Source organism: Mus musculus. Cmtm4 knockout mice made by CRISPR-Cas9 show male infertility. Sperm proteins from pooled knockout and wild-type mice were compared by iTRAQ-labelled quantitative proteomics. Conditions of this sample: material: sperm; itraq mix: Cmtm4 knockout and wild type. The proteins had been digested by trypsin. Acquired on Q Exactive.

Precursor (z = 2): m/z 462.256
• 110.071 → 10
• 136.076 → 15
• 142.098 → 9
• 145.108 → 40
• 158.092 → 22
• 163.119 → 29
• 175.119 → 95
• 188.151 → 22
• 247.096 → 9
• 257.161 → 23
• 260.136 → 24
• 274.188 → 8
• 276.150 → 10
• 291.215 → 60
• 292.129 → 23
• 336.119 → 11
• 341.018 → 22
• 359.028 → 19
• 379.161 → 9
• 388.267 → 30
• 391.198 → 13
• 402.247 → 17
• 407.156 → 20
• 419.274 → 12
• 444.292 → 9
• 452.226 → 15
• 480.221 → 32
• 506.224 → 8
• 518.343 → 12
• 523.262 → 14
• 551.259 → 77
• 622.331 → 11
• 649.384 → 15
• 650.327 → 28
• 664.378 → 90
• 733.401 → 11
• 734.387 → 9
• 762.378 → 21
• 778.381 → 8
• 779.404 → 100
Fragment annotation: 175.119 is y1 +R; 274.188 is y2 +V; 444.292 is y4 +AV; 664.378 is y6 +GY; 260.136 is b1 +[+144.1021]-N[+0.9840]; 480.221 is b3 +GY; 551.259 is b4 +A; 650.327 is b5 +V; 158.092 is y1-NH3; 257.161 is y2-NH3; 452.226 is a3; 523.262 is a4; 622.331 is a5; 292.129 is internal GYA; 391.198 is internal GYAV; 136.076 is imm. Y; 145.108 is whole tag
Best candidate: [+144.1021]-N[+0.9840]GYAVVR
Assignment confidence: very high
Modifications: an iTRAQ 4-plex tag on the N-terminus and deamidation on N1; Chemical formula: C38[13C]3H66N11[15N]O12; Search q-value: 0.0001; Source protein: EF-hand domain-containing protein 1 (Efhc1, Q9D9T8); Protein positions: 35-41; Neutral mass: 922.497 Da